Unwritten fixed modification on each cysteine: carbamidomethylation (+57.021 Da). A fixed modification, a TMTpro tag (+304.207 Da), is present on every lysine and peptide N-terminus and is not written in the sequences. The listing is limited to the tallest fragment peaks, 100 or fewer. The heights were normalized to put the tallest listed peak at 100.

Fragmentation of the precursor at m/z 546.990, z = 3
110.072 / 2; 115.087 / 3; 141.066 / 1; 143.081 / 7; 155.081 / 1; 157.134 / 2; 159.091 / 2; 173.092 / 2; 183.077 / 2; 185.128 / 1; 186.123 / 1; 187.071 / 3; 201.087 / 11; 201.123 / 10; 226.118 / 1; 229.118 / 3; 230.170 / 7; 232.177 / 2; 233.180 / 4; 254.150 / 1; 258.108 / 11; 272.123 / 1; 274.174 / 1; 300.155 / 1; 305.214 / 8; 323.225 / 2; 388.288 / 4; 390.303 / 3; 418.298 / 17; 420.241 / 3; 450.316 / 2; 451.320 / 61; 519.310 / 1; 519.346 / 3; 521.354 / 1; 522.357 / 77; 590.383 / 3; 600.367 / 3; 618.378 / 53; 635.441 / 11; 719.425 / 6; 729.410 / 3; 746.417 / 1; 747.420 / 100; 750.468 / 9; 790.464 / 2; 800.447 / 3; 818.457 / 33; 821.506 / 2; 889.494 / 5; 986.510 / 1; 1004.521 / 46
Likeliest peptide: LEAEAADLAK (prob. 0.99)
Mods: only the fixed ones | Molecular formula: C60[13C]14H125N13[15N]4O23 | Calculated monoisotopic mass: 1637.9485 Da | Share of listed intensity explained: 93% | Bonds covered: 8 of 9 | Order taken from the database: E2-A3
Peak identities: 115.09 is int. AA-CO, 143.08 is int. AA, 157.13 is int. LA-CO, 173.09 is int. EA-CO, 183.08 is int. EA-H2O, 185.13 is int. LA, 187.07 is int. AD, 201.09 is int. EA, 201.12 is int. DL-CO, 229.12 is int. DL, 258.11 is int. AAD, 272.12 is int. AEA, 300.16 is int. ADL, 305.21 is intact tag, 390.30 is a1, 418.30 is b1, 451.32 is y1, 519.35 is a2, 522.36 is y2, 590.38 is a3, 600.37 is b3-H2O, 618.38 is b3, 635.44 is y3, 719.43 is a4, 729.41 is b4-H2O, 747.42 is b4, 750.47 is y4, 790.46 is a5, 800.45 is b5-H2O, 818.46 is b5, 821.51 is y5, 889.49 is b6, 986.51 is b7-H2O, 1004.52 is b7

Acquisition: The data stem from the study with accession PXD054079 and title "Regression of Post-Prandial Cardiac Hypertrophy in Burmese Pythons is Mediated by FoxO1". Sample: Python bivittatus. The study asks how post-prandial cardiac hypertrophy in Burmese pythons regresses during fasting after a meal. Python ventricular tissue from several feeding timepoints (2 pythons per timepoint, 2 preparations per ventricle) was profiled by TMT-based proteomics alongside transcriptomics, and FoxO1 function was tested in cultured cardiomyocytes treated with post-fed python plasma. Recorded for this sample: material: heart ventricle tissue; mixed: pooled feeding timepoints (TMT multiplex). Proteolysis was carried out with trypsin. The peptides were measured on Q Exactive HF-X. Fragments with a clear isotope pattern were recalculated as singly charged ions.